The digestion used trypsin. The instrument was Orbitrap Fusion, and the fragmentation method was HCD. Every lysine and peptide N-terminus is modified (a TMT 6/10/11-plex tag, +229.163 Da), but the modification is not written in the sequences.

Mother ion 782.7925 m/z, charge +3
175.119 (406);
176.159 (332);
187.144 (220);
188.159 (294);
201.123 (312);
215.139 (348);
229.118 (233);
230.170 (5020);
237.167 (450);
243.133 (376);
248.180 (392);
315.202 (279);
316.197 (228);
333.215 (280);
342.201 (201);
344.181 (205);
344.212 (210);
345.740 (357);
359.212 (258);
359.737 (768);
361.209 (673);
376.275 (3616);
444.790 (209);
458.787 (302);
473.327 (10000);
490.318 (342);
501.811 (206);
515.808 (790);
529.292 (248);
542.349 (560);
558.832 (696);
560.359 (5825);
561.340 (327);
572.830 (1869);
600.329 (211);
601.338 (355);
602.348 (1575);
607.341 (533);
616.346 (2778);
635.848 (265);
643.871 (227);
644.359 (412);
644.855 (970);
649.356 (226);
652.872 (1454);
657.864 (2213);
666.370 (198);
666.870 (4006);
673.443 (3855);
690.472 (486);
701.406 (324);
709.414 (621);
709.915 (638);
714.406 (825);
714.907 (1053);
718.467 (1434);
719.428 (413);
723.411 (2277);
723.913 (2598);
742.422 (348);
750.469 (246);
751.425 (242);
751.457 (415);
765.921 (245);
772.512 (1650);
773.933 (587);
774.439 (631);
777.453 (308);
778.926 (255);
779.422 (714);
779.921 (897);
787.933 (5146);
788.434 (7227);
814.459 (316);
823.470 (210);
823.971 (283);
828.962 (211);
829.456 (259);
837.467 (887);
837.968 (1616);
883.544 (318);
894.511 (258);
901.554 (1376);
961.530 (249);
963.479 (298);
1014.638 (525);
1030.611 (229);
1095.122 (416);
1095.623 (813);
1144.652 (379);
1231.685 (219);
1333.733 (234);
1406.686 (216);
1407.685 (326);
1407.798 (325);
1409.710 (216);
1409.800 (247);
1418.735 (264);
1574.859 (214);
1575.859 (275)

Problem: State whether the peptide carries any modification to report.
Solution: None to report.

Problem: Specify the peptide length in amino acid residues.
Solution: Its length is 15 residues.

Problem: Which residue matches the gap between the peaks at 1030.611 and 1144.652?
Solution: The distance between the peaks is 114.041, which fits the residue mass of asparagine (N), 114.043.

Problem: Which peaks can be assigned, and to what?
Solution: 376.275 -> y(1) +K | 473.327 -> y(2) +P | 237.167 -> y(2)^2+ | 560.359 -> y(3) +S | 673.443 -> y(4) +I | 772.512 -> y(5) +V | 901.554 -> y(6) +E | 1014.638 -> y(7) +L | 361.209 -> b(1) +M | 718.467 -> b(2) +K | 359.737 -> b(2)^2+ | 458.787 -> b(4)^2+ +PT | 1030.611 -> b(5) +N | 515.808 -> b(5)^2+ | 1144.652 -> b(6) +N | 572.830 -> b(6)^2+ | 1231.685 -> b(7) +S | 616.346 -> b(7)^2+ | 666.870 -> b(8)^2+ +T | 723.411 -> b(9)^2+ +L | 1574.859 -> b(10) +E | 787.933 -> b(10)^2+ | 837.467 -> b(11)^2+ +V | 542.349 -> y(3)-H2O | 883.544 -> y(6)-H2O | 607.341 -> b(7)-H2O^2+ | 657.864 -> b(8)-H2O^2+ | 714.406 -> b(9)-H2O^2+ | 778.926 -> b(10)-H2O^2+ | 779.422 -> b(10)-NH3^2+ | 333.215 -> a(1) | 690.472 -> a(2) | 187.144 -> internal TL-CO | 201.123 -> internal IS | 215.139 -> internal TL | 229.118 -> internal EV | 243.133 -> internal LE | 342.201 -> internal LEV | 344.181 -> internal TLE | 230.170 -> cleaved tag | 714.907 -> b(9)-H2O^2+ iso1 | 723.913 -> b(9)^2+ iso1 | 779.921 -> b(10)-NH3^2+ iso1 | 788.434 -> b(10)^2+ iso1 | 837.968 -> b(11)^2+ iso1 | 1575.859 -> b(10) iso1

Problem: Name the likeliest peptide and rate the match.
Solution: {"MKPTNNSTLEVISPK": "almost certain, 99%"}

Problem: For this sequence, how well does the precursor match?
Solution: Since the calculated m/z is 782.7938, the error works out to -1.7 ppm.

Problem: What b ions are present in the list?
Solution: b1, b2, b4, b5, b6, b7, b8, b9, b10 and b11.

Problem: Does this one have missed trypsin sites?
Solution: Zero missed sites.